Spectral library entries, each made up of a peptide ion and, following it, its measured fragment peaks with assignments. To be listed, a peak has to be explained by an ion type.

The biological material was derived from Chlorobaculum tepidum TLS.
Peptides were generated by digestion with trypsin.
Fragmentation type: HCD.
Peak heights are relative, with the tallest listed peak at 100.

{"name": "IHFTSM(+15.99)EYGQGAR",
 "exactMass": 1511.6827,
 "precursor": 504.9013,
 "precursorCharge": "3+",
 "ms2": [[223.155, 5, "a_2"], [229.129, 6, "y_2-NH3"], [251.150, 23, "b_2"], [286.151, 8, "y_3-NH3"], [303.178, 23, "y_3"], [326.166, 5, "y_6²⁺"], [358.166, 5, "b_6-H2O²⁺"], [390.688, 6, "y_7²⁺"], [398.219, 14, "b_3"], [414.208, 4, "y_4-NH3"], [431.236, 11, "y_4"], [471.231, 12, "y_5-NH3"], [488.257, 100, "y_5"], [499.268, 5, "b_4"], [568.288, 17, "b_5-H2O"], [586.298, 5, "b_5"], [651.321, 33, "y_6"], [715.325, 4, "b_6-H2O"], [780.364, 19, "y_7"], [834.383, 4, "a_7"], [862.375, 13, "b_7"]]}
Probability correct: 99%

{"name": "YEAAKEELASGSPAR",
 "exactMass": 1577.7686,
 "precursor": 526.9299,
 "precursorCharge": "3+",
 "ms2": [[200.139, 14, "AK internal"], [265.118, 59, "a_2"], [293.114, 33, "b_2"], [343.209, 22, "y_3"], [400.222, 15, "EAAK internal"], [487.264, 36, "y_5"], [574.295, 100, "y_6"], [645.332, 45, "y_7"], [758.413, 23, "y_8"], [821.364, 20, "b_7"], [887.462, 31, "y_9"], [1016.509, 18, "y_10"]]}
Probability correct: 99%